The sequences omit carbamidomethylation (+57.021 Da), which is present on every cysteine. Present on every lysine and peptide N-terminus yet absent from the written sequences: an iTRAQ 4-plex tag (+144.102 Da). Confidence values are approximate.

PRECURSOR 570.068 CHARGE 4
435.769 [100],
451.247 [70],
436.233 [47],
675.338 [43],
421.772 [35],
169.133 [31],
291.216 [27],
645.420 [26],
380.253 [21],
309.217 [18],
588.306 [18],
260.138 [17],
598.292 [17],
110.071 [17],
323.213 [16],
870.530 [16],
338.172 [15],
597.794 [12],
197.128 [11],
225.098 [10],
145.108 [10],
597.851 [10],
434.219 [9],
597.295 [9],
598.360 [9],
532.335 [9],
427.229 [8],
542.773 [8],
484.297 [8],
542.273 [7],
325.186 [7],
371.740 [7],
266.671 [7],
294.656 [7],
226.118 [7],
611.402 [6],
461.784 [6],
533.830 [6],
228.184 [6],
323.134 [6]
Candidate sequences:
1) DKLPQPVQPDPVSHCK (confidence 99%)
Molecular formula: C92[13C]9H165N26[15N]3O28S; Explained intensity: 83%; Cleavages seen: 13 of 15; Species: Homo sapiens; Order not shown by the fragments: P9-D10, P11-V12
What each peak is: y1 291.22, y2 451.25, y3 588.31, y3^2 294.66, y4 675.34, y4^2 338.17, y6^2 436.23, y8^2 542.27, b1 260.14, b2 532.34, b2^2 266.67, b3 645.42, b3^2 323.21, b4^2 371.74, b5 870.53, b5^2 435.77, b6^2 484.30, b7^2 533.83, y2-17 434.22, y6-18^2 427.23, y9-18^2 597.30, y9-17^2 597.79, int PV-28 169.13, int PV 197.13, int SH 225.10, int PQ 226.12, int QPV 325.19, int KLPQ 611.40, imm H 110.07, y8^2 iso1 542.77, y9-17^2 iso1 598.29

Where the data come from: Sample organism: Homo sapiens. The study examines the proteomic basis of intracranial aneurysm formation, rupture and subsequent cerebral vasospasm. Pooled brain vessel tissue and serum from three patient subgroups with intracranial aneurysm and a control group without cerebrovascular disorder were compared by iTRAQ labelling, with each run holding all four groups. Recorded for this sample: material: brain vessel tissue; groups in itraq mix: control and three intracranial aneurysm subgroups (pooled). The proteins were cleaved with trypsin. Mass spectrometer: LTQ Orbitrap. Fragmentation method: HCD.